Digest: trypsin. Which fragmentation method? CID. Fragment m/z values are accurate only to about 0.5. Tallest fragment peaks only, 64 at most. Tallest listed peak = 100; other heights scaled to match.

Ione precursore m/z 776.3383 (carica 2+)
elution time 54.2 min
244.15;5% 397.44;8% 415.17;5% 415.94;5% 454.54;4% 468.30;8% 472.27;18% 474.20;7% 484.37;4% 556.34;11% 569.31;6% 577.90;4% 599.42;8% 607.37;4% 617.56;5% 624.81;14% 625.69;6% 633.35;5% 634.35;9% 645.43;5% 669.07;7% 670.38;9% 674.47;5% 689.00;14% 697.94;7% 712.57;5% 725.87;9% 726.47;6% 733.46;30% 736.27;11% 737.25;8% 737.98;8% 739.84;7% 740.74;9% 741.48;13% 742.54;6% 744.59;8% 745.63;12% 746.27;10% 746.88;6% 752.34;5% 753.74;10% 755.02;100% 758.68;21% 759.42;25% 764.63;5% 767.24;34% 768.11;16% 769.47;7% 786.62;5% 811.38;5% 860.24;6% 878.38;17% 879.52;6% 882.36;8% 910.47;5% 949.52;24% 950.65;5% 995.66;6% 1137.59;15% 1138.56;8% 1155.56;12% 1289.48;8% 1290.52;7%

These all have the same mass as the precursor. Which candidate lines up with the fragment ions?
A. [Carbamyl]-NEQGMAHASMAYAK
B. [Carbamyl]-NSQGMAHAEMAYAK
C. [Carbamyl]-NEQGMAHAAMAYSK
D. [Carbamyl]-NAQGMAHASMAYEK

Choose C, [Carbamyl]-NEQGMAHAAMAYSK.

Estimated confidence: 0.90
Peaks accounted for: 468.30 (y4), 599.42 (y5), 670.38 (y6), 741.48 (y7), 878.38 (y8), 949.52 (y9), 1137.59 (y11), 633.35 (y12++), 697.94 (y13++), 415.17 (b3), 472.27 (b4), 811.38 (b7), 882.36 (b8), 1155.56 (b11), 689.00 (y13-H2O++), 767.24 (prec-H2O++), 742.54 (y7 isotope), 879.52 (y8 isotope), 950.65 (y9 isotope), 1138.56 (y11 isotope)